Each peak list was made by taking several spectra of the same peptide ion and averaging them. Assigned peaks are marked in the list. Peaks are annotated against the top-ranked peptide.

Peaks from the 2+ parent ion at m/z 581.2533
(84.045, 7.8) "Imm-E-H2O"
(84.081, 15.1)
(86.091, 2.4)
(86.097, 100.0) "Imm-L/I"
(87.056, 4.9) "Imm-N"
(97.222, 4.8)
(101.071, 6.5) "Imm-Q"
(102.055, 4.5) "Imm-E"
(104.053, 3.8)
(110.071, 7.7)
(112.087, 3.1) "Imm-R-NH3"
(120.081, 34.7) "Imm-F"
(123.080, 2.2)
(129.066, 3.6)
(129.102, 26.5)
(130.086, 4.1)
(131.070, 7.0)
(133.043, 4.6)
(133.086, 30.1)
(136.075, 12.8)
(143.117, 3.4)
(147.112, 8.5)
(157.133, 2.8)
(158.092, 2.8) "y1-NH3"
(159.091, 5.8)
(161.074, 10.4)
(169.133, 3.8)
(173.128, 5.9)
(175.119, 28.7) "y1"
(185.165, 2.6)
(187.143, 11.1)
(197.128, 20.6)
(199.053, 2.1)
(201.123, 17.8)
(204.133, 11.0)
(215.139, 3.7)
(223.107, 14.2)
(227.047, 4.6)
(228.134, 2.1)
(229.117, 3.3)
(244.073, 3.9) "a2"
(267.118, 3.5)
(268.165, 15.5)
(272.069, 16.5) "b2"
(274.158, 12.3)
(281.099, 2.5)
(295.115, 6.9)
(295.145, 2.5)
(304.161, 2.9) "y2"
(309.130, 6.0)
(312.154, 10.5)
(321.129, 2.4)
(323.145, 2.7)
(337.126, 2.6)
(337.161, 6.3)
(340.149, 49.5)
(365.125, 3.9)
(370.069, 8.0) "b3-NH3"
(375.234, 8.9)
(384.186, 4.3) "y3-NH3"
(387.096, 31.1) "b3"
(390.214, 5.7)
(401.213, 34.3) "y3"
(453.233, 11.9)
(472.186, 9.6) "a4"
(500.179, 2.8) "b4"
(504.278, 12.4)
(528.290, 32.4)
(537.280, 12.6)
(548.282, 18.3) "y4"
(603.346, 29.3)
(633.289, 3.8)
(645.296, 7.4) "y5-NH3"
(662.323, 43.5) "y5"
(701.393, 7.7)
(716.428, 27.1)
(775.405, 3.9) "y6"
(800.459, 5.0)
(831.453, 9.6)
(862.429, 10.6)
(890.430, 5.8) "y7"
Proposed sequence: C[Pyro-carbamidomethyl]QDINFPER, probability 0.99
Theoretical neutral mass: 1160.4921 Da | Backbone bonds with an ion: 7 of 8 | Protein match: Hydrogenase-2 operon protein HybA (hybA, P0AAJ8) | Residues the ladder does not order: C1-Q2

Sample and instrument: This sample is of Escherichia coli origin. The technique used to fragment the peptides was HCD.